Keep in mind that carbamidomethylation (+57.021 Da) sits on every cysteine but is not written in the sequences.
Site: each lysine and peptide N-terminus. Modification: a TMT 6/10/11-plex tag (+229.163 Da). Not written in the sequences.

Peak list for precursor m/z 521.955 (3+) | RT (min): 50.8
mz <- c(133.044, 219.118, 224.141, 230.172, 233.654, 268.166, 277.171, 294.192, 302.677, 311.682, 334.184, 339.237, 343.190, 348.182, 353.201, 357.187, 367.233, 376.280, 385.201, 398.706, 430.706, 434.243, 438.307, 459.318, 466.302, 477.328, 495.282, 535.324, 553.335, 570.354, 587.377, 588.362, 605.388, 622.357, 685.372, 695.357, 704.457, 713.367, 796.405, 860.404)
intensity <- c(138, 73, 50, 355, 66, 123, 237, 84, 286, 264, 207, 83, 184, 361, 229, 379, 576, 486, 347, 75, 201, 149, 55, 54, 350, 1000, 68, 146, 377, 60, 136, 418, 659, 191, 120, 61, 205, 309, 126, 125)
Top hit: HVSCM(ox)VQTK
Certainty: very strong
Mods: oxidation on M5
Protein match: Phosphoribosylformylglycinamidine synthase (Dhaf_1471, B8FNZ8)
Location: 1159-1167
Species: Desulfitobacterium hafniense
Order not shown by the fragments: none
Marked peaks:
133.044	Imm-C(cam)
230.172	cleaved tag
233.654	b2++
268.166	b3-H2O++
277.171	b3++
294.192	y3-H2O++
339.237	a1
348.182	b4-H2O++
357.187	b4++
367.233	b1
376.280	y1
430.706	b5++
438.307	a2
459.318	y2-H2O
466.302	b2
477.328	y2
535.324	b3-H2O
553.335	b3
587.377	y3-H2O
588.362	y3-NH3
605.388	y3
685.372	a4
695.357	b4-H2O
704.457	y4
713.367	b4
796.405	b5-CH4SO
860.404	b5

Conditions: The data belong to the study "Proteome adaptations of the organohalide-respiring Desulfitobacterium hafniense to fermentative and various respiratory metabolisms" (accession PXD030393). Species of origin: Desulfitobacterium hafniense DCB-2. Sample conditions: strain: DCB-2; material: cells; extract: OFF-Gel peptide fraction; fraction: 12. The sample was digested using trypsin. MS instrument: Orbitrap Fusion Lumos | fragmentation: HCD.